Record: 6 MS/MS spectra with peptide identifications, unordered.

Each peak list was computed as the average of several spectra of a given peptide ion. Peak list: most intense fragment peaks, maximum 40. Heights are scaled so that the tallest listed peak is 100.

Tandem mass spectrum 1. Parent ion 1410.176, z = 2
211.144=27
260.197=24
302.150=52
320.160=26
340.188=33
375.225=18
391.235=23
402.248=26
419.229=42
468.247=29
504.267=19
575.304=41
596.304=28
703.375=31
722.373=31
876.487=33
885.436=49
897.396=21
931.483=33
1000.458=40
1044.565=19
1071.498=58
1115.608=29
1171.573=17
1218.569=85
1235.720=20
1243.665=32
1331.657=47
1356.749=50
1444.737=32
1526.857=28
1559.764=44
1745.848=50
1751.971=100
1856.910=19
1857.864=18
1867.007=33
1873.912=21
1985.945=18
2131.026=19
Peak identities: 260.197 y2 +LK, 375.225 y3 +D, 504.267 y4 +E, 575.304 y5 +A, 722.373 y6 +F, 885.436 y7 +Y, 1000.458 y8 +D, 1071.498 y9 +A, 1218.569 y10 +F, 1331.657 y11 +L, 1444.737 y12 +L, 1559.764 y13 +D, 1745.848 y14 +W, 1873.912 y15 +Q, 211.144 internal PI, 340.188 internal PIE, 468.247 internal PIEQ, 596.304 internal PIEQQ
Proposed sequence: LDYSPIEQQWDLLFADYFAEDLK (prob. 0.99)
Monoisotopic mass: 2818.3378 Da

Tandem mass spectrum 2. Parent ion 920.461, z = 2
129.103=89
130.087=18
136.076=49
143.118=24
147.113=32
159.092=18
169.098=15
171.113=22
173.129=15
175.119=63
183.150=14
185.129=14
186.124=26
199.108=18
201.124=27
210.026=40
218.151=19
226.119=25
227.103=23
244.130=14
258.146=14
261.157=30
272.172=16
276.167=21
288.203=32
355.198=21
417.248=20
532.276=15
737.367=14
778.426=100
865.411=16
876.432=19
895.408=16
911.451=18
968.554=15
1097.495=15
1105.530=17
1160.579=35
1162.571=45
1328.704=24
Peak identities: 147.113 y1 +K, 261.157 y2 +N, 417.248 y4 +GV, 532.276 y5 +D, 865.411 y8 +FAD, 1097.495 y10 +TM, 129.103 y1-H2O, 130.087 y1-NH3, 244.130 y2-NH3, 911.451 precursor-H2O++
Proposed sequence: KLSATLETMFADDGVNK (prob. 0.90)
Monoisotopic mass: 1838.9084 Da

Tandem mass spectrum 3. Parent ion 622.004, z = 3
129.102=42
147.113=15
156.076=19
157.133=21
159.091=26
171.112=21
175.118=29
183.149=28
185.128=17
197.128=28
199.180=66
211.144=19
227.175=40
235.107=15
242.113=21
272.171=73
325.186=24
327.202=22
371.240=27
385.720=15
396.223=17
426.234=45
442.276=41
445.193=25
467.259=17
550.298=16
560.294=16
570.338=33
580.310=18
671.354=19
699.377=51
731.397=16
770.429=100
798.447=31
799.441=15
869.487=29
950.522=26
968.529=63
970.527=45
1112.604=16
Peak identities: 175.118 y1 +R, 560.294 y4 +AWQ, 770.429 y6 +PL, 385.720 y6++, 968.529 y8 +PT, 227.175 b2 +LI, 671.354 b6, 950.522 y8-H2O, 199.180 a2, 445.193 internal LSED, 159.091 imm(W)
Proposed sequence: LILSEDPQPTPLAWQR (prob. 0.90)
Monoisotopic mass: 1862.9890 Da

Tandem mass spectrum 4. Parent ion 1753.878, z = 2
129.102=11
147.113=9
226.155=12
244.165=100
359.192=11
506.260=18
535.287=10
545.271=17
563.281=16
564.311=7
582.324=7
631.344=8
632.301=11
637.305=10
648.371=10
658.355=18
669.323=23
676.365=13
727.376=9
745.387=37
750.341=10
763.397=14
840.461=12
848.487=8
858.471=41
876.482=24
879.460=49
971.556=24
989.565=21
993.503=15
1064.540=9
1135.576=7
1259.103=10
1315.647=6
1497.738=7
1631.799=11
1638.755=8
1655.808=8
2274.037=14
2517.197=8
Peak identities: 147.113 y1 +K, 244.165 y2 +P, 359.192 y3 +D, 506.260 y4 +F, 669.323 y5 +Y, 879.460 y7 +PL, 993.503 y8 +N, 1064.540 y9 +A, 1135.576 y10 +A, 1497.738 y14, 1655.808 y16 +SA, 563.281 b6, 676.365 b7 +L, 763.397 b8 +S, 876.482 b9 +I, 989.565 b10 +L, 129.102 y1-H2O, 226.155 y2-H2O, 545.271 b6-H2O, 658.355 b7-H2O, 745.387 b8-H2O, 858.471 b9-H2O, 971.556 b10-H2O, 535.287 a6, 648.371 a7, 848.487 a9
Proposed sequence: LAGTGYLSILPVDQ[Deamidated]GVEHSAGASFAANPLYFDPK (prob. 0.90)
Monoisotopic mass: 3505.7406 Da

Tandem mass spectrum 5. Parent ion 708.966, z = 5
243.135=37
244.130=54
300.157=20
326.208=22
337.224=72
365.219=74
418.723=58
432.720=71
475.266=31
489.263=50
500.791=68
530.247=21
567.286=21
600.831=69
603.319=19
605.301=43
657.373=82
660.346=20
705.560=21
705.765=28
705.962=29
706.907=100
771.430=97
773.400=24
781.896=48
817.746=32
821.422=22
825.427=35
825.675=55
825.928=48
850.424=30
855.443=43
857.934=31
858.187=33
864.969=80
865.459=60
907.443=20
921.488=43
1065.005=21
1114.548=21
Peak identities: 500.791 y8++, 600.831 y10++ +AE, 657.373 y11++ +L, 706.907 y12++ +V, 771.430 y13++ +E, 921.488 y15++ +NW, 660.346 y16+++ +H, 817.746 y20+++, 855.443 y21+++ +L, 243.135 b2 +LE, 432.720 b7++, 489.263 b8++ +L, 603.319 b10++ +LD, 781.896 b13++ +ELD, 850.424 b14++ +H, 567.286 b14+++, 907.443 b15++ +N, 605.301 b15+++, 1065.005 b17++ +WE, 1114.548 b18++ +V, 705.560 precursor-NH3^5, 705.765 precursor-NH3^5 isotope, 705.962 precursor-NH3^5 2nd isotope
Proposed sequence: LEVNRDHLLDELDHNWEVLAEPIQTVMRR (prob. 0.90)
Monoisotopic mass: 3539.7943 Da

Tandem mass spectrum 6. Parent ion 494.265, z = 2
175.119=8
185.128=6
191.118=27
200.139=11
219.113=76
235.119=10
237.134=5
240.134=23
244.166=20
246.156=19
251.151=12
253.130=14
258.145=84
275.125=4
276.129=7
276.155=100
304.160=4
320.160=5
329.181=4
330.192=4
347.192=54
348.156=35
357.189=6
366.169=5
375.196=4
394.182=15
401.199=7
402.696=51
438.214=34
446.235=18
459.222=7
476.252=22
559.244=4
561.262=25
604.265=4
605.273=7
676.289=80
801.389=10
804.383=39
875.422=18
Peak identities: 175.119 y1 +R, 246.156 y2 +A, 375.196 y3 +E, 446.235 y4 +A, 561.262 y5 +D, 185.128 b2 +LA, 357.189 y3-H2O
Proposed sequence: LAKNDAEAR (prob. 0.90)
Monoisotopic mass: 986.5145 Da

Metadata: The sample comes from Escherichia coli. The method of fragmentation was HCD.